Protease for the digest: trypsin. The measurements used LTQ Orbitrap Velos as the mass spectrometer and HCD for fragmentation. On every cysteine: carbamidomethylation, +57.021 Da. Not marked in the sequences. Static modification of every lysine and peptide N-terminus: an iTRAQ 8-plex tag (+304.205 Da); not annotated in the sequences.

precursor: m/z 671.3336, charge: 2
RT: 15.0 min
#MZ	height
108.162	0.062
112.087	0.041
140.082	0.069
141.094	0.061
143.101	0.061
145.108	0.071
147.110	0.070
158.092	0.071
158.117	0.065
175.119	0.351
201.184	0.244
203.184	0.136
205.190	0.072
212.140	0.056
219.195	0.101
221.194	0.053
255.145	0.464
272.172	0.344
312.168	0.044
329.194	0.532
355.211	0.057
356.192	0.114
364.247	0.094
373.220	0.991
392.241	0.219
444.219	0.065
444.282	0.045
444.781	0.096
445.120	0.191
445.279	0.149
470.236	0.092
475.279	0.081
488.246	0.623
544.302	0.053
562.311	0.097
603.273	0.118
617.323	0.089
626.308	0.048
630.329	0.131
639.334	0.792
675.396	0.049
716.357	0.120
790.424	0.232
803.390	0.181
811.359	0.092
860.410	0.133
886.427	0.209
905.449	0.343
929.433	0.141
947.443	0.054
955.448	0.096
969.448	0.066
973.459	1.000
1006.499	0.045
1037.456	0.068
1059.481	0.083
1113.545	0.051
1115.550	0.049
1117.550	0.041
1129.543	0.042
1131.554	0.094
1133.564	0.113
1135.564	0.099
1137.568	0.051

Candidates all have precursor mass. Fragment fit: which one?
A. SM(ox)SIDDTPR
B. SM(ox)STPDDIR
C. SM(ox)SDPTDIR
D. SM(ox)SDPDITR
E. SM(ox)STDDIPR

SM(ox)SIDDTPR, choice A. The b and y ion matches total 10 for A, 5 for B, 5 for C, 5 for D and 6 for E.

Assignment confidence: 99%
Peak annotations:
373.22  y3
639.33  parent-CH4SO²⁺
488.25  y4
255.15  y2-NH3
175.12  y1
272.17  y2
905.45  b6-CH4SO
790.42  b5-CH4SO
392.24  b1
886.43  y8-CH4SO
803.39  y7
716.36  y6
603.27  y5
356.19  y3-NH3
562.31  b3-CH4SO
364.25  a1
470.24  y4-H2O
475.28  b2-CH4SO
158.09  y1-NH3
969.45  b6
355.21  y3-H2O
675.40  b4-CH4SO
626.31  b3
1006.50  b7-CH4SO
112.09  imm(R-NH3)